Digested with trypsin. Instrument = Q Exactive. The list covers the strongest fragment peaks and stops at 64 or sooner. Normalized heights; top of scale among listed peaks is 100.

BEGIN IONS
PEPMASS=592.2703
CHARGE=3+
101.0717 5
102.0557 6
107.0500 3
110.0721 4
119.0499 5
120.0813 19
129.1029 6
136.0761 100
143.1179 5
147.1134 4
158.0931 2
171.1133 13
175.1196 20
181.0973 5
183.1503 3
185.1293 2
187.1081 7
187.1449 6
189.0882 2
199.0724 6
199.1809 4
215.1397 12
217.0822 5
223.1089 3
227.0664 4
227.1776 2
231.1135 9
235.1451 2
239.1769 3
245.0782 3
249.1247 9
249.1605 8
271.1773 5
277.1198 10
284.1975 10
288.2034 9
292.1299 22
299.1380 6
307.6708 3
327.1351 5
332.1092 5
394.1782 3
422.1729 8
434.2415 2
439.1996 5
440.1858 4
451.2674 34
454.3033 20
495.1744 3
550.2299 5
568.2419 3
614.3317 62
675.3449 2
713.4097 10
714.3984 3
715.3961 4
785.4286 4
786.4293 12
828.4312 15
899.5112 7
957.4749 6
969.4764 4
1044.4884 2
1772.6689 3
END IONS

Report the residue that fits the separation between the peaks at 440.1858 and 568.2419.
The interval measures 128.0561 and matches glutamine (Q), residue mass 128.0586.

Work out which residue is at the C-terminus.
Arginine, R.

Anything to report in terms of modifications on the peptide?
No reportable modification.

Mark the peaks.
101.0717 imm. Q, 102.0557 a1, 120.0813 imm. F, 136.0761 imm. Y, 158.0931 y1-NH3, 175.1196 y1, 189.0882 SE-CO internal, 199.0724 SE-H2O internal, 217.0822 SE internal, 227.0664 ED-H2O internal, 245.0782 ED internal, 249.1247 a2, 271.1773 y2-NH3, 277.1198 b2, 288.2034 y2, 292.1299 YQ internal, 299.1380 YY-CO internal, 307.6708 y4²⁺, 327.1351 YY internal, 332.1092 SED internal, 422.1729 b3-H2O, 434.2415 y3-NH3, 439.1996 FYQ internal, 440.1858 b3, 451.2674 y3, 495.1744 YSED internal, 550.2299 b4-H2O, 568.2419 b4, 614.3317 y4, 713.4097 y5, 828.4312 y6, 957.4749 y7, 1044.4884 y8

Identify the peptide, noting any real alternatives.
1. EFYQYSEDVYYIR (prob. 99%)

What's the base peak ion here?
Ion imm. Y is the peak at m/z 136.0761: the immonium ion of tyrosine.

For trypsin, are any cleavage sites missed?
Count: 0.

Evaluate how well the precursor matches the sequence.
Theoretical m/z 592.2701; mass error +0.3 ppm.